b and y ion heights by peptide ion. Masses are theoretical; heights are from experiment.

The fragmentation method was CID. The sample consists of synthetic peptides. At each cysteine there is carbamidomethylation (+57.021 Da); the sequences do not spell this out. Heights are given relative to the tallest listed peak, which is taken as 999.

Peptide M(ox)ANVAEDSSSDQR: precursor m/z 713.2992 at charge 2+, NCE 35
219.080, 80 b2
303.178, 169 y2
333.123, 101 b3
340.154, 20 y6(2+)
418.204, 54 y3
432.191, 338 b4
503.228, 152 b5
505.237, 127 y4
547.241, 3 y10(2+)
592.269, 151 y5
604.263, 67 y11(2+)
632.271, 141 b6
679.301, 246 y6
747.298, 134 b7
794.328, 390 y7
834.330, 70 b8
921.362, 52 b9
923.370, 508 y8
994.407, 999 y9
1008.394, 28 b10
1093.476, 200 y10
1123.421, 154 b11
1207.519, 188 y11
1251.479, 36 b12
1278.556, 12 y12

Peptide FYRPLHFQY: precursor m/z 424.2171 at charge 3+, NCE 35
182.081, 192 y1
234.124, 13 b3(2+)
310.140, 9 y2
311.139, 32 b2
339.192, 3 b5(2+)
407.722, 203 b6(2+)
457.208, 11 y3
467.240, 29 b3
480.756, 155 y7(2+)
481.256, 155 b7(2+)
545.285, 999 b8(2+)
562.288, 110 y8(2+)
564.293, 1 b4
594.267, 1 y4
677.377, 7 b5
707.351, 1 y5
804.404, 2 y6
814.436, 8 b6
961.504, 4 b7

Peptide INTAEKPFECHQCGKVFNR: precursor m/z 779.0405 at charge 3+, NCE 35
289.162, 43 y2
329.182, 58 b3
332.200, 12 y5(2+)
400.219, 27 b4
436.230, 55 y3
451.243, 21 b8(2+)
515.764, 36 b9(2+)
529.262, 55 b5
535.299, 135 y4
573.285, 88 y9(2+)
595.779, 108 b10(2+)
653.301, 133 y10(2+)
657.357, 78 b6
663.394, 137 y5
664.309, 333 b11(2+)
717.822, 162 y11(2+)
720.415, 120 y6
728.338, 183 b12(2+)
754.409, 211 b7
791.356, 51 y12(2+)
808.353, 44 b13(2+)
836.864, 13 b14(2+)
839.883, 999 y13(2+)
880.446, 99 y7
900.911, 123 b15(2+)
901.478, 54 b8
903.930, 278 y14(2+)
950.446, 21 b16(2+)
968.451, 254 y15(2+)
1003.970, 100 y16(2+)
1008.504, 78 y8
1030.520, 87 b9
1054.494, 217 y17(2+)
1081.001, 32 b18(2+)
1111.515, 20 y18(2+)
1145.563, 34 y9
1190.551, 26 b10
1305.594, 24 y10
1327.610, 44 b11
1678.758, 7 y13

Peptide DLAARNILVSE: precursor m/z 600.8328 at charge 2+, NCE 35
229.118, 11 b2
235.092, 436 y2
300.155, 14 b3
334.161, 109 y3
371.193, 6 b4
377.714, 4 b7(2+)
434.256, 36 b8(2+)
447.245, 98 y4
451.259, 1 y8(2+)
483.790, 128 b9(2+)
486.777, 19 y9(2+)
527.294, 251 b5
527.306, 251 b10(2+)
560.329, 8 y5
641.337, 11 b6
674.372, 11 y6
754.421, 170 b7
830.473, 16 y7
867.505, 306 b8
901.510, 21 y8
966.573, 999 b9
972.547, 17 y9
1053.605, 50 b10
1085.631, 1 y10

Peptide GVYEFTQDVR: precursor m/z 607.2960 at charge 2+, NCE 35
175.119, 55 y1
274.187, 190 y2
320.160, 127 b3
383.198, 9 y6(2+)
389.214, 198 y3
449.203, 225 b4
517.273, 252 y4
529.251, 999 y8(2+)
578.785, 96 y9(2+)
596.271, 272 b5
618.321, 536 y5
697.319, 197 b6
765.389, 617 y6
825.378, 151 b7
894.432, 365 y7
940.405, 154 b8
1039.473, 321 b9
1057.495, 182 y8
1156.563, 4 y9

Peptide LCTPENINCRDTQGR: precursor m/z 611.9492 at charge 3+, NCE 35
175.119, 4 y1
231.127, 1 y4(2+)
232.140, 2 y2
274.122, 86 b2
360.199, 3 y3
375.170, 44 b3
461.247, 20 y4
472.222, 6 b4
503.728, 32 y8(2+)
560.270, 13 y9(2+)
617.291, 13 y10(2+)
681.813, 44 y11(2+)
687.300, 9 b11(2+)
715.308, 6 b6
730.339, 669 y12(2+)
732.375, 14 y6
737.824, 9 b12(2+)
780.863, 999 y13(2+)
801.854, 5 b13(2+)
828.392, 5 b7
830.364, 8 b14(2+)
860.878, 79 y14(2+)
892.405, 3 y7
942.435, 1 b8
1006.448, 3 y8
1102.466, 2 b9
1119.532, 1 y9
1258.567, 1 b10
1362.618, 1 y11

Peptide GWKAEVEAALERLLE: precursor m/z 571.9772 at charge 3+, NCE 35
244.108, 2 b2
261.145, 37 y2
330.190, 1 y5(2+)
336.179, 1 b6(2+)
372.203, 3 b3
374.229, 8 y3
386.732, 17 y6(2+)
400.701, 3 b7(2+)
422.250, 7 y7(2+)
436.219, 13 b8(2+)
443.240, 2 b4
457.769, 18 y8(2+)
471.738, 45 b9(2+)
528.280, 64 b10(2+)
530.330, 29 y4
571.824, 1 y10(2+)
572.283, 1 b5
592.801, 16 b11(2+)
659.372, 85 y5
670.852, 98 b12(2+)
727.394, 526 b13(2+)
735.912, 4 y13(2+)
772.456, 43 y6
783.936, 999 b14(2+)
800.394, 11 b7
843.493, 11 y7
871.431, 7 b8
914.531, 3 y8
942.468, 21 b9
1043.573, 1 y9
1055.552, 1 b10
1184.595, 1 b11

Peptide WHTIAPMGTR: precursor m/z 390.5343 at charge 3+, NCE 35
167.098, 1 y3(2+)
175.119, 4 y1
213.100, 1 b3(2+)
232.618, 1 y4(2+)
269.642, 5 b4(2+)
276.167, 9 y2
281.144, 999 y5(2+)
305.161, 103 b5(2+)
316.663, 66 y6(2+)
324.146, 4 b2
333.188, 240 y3
353.687, 249 b6(2+)
373.205, 8 y7(2+)
419.207, 129 b7(2+)
425.193, 2 b3
447.718, 21 b8(2+)
464.229, 83 y4
492.258, 8 y9(2+)
498.242, 2 b9(2+)
538.277, 29 b4
561.281, 124 y5
609.314, 374 b5
632.318, 3 y6
706.367, 14 b6
837.408, 1 b7